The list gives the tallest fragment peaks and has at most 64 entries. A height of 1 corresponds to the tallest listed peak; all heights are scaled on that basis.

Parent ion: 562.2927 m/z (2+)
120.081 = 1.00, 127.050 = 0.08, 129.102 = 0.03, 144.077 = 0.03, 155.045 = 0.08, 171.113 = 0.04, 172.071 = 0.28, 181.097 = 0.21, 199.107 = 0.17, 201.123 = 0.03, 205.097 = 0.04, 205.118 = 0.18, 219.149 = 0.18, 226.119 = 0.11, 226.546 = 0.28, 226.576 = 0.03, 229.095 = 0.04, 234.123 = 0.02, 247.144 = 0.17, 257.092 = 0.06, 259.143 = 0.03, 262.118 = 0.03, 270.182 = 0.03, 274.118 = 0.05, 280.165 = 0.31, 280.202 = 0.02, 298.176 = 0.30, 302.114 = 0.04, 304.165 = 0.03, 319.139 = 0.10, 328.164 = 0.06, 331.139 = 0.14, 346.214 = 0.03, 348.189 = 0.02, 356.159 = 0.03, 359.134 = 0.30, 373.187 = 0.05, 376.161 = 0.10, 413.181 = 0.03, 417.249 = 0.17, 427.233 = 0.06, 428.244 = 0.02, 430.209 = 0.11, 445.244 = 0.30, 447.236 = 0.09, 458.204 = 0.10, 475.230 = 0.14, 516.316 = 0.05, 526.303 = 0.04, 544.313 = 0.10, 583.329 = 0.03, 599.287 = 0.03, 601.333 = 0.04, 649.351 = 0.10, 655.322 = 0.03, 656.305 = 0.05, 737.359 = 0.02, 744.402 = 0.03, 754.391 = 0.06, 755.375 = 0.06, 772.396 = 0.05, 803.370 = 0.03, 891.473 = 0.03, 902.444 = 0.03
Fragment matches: 205.118 = y2 +VS; 649.351 = y6; 172.071 = b2 +GN; 319.139 = b3 +F; 376.161 = b4 +G; 475.230 = b5 +V; 772.396 = b8 +PTV; 155.045 = b2-NH3; 302.114 = b3-NH3; 359.134 = b4-NH3; 458.204 = b5-NH3; 655.322 = b7-H2O; 656.305 = b7-NH3; 754.391 = b8-H2O; 755.375 = b8-NH3; 902.444 = b9-NH3; 144.077 = a2; 447.236 = a5; 744.402 = a8; 171.113 = internal-PT-CO; 181.097 = internal-PT-H2O; 199.107 = internal-PT; 201.123 = internal-TV; 205.097 = internal-FG; 219.149 = internal-VF-CO; 234.123 = internal-NF-CO; 247.144 = internal-VF; 262.118 = internal-NF; 280.165 = internal-VPT-H2O; 298.176 = internal-VPT; 304.165 = internal-FGV; 346.214 = internal-VFV; 348.189 = internal-TVF; 445.244 = internal-PTVF; 544.313 = internal-PTVFV; 120.081 = imm F
Proposed peptide: GNFGVPTVFVS (98%)
PTMs: none | Precursor mass error: -0.1 ppm | Explained intensity: 74% | From protein: Fervidolysin (fls, Q93LQ6) | Protein positions: 487-497 | Peptide ends: one end was not made by the enzyme | Order not fixed by the main ion series: G1-N2, P6-V8, V10-S11

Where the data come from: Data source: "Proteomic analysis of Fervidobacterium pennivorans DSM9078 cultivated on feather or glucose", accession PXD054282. The biological source of the sample is Fervidobacterium pennivorans DSM 9078. Experimental condition: strain: DSM 9078; genome: CP003260. Proteolytic enzyme: trypsin. The data come from Orbitrap Exploris 480.